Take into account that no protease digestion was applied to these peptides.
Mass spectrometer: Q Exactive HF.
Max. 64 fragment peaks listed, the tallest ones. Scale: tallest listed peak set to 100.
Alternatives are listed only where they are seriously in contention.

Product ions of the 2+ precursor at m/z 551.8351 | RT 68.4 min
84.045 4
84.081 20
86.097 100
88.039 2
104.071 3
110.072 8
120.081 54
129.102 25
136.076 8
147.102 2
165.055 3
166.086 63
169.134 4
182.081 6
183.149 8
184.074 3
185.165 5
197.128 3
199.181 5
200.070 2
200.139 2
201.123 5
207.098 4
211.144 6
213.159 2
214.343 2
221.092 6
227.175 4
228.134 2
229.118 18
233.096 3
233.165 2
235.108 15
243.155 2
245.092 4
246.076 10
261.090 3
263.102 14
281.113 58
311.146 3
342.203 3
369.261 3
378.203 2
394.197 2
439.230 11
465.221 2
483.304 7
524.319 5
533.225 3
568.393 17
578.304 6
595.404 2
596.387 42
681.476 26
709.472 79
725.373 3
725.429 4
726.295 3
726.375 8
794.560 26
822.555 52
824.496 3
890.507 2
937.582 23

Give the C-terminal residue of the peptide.
Phenylalanine, written F.

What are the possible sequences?
IVRNILIDF [high]

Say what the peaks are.
166.09 (y1+ +F), 281.11 (y2+ +D), 394.20 (y3+ +I), 890.51 (y7+), 213.16 (b2+ +IV), 369.26 (b3+ +R), 483.30 (b4+ +N), 596.39 (b5+ +I), 709.47 (b6+ +L), 822.56 (b7+ +I), 937.58 (b8+ +D), 263.10 (y2-H2O+), 185.17 (a2+), 568.39 (a5+), 681.48 (a6+), 794.56 (a7+), 199.18 (int(IL-CO)), 200.14 (int(NI-CO)), 201.12 (int(ID-CO)), 227.18 (int(IL)), 228.13 (int(NI)), 229.12 (int(ID)), 342.20 (int(LID)), 86.10 (Imm-L/I), 88.04 (Imm-D), 120.08 (Imm-F)

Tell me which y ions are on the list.
y1, y2, y3 and y7.